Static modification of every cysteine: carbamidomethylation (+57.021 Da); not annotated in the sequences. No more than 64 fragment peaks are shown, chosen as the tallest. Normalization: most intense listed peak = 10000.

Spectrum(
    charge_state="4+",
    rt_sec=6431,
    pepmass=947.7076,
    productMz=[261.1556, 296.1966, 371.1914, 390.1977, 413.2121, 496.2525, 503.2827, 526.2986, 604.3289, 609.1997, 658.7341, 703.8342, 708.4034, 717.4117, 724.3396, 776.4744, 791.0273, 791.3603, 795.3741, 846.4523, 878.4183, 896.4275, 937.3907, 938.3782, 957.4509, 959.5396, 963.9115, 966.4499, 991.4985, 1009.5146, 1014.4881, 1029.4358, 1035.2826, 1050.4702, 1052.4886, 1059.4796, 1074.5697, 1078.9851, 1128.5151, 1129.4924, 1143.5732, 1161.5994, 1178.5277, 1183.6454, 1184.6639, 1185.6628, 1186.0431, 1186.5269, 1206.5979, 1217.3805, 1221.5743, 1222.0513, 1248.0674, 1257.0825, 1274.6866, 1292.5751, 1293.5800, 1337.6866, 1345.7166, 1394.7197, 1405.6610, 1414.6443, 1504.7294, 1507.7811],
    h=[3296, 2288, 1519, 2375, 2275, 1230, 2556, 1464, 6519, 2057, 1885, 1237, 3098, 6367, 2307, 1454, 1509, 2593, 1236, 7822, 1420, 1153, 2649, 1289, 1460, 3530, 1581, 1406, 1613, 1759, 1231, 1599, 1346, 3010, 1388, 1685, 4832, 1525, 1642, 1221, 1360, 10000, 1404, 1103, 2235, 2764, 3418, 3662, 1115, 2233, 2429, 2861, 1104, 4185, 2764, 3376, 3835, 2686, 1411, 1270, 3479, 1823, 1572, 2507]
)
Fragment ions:
261.1556,y3 +GGK
390.1977,y4 +E
503.2827,y5 +L
604.3289,y6 +T
717.4117,y7 +I
846.4523,y8 +E
959.5396,y9 +L
1074.5697,y10 +D
1161.5994,y11 +S
1274.6866,y12 +L
1345.7166,y13 +A
1052.4886,y29(3+)
957.4509,b17(2+)
1186.5269,b21(2+)
791.3603,b21(3+)
1222.0513,b22(2+) +A
1143.5732,y11-18
1504.7294,y28-18(2+)
296.1966,b3-18
371.1914,DAAL internal
Proposed peptides: {"LSIMTSENHLN[Deamidated]NSDKEVDEVDAALSDLEITLEGGK": "25%", "LSIMTSENHLNN[Deamidated]SDKEVDEVDAALSDLEITLEGGK": "25%", "LSIMTSEN[Deamidated]HLNNSDKEVDEVDAALSDLEITLEGGK": "20%", "LSIMTSENHLNNSDKEVDEVDAALSDLEITLEGGK with an M+1 precursor": "20%"}
Precursor neutral mass: 3786.801 Da

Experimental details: The sample is from Homo sapiens. Sample details: material: lung tissue; clinical group: adjacent non-malignant lung tissue; method: nanoLC-MS/MS, Q Exactive Plus, data-dependent, label-free. The protein sample was treated with trypsin for digestion. MS/MS fragmentation: HCD.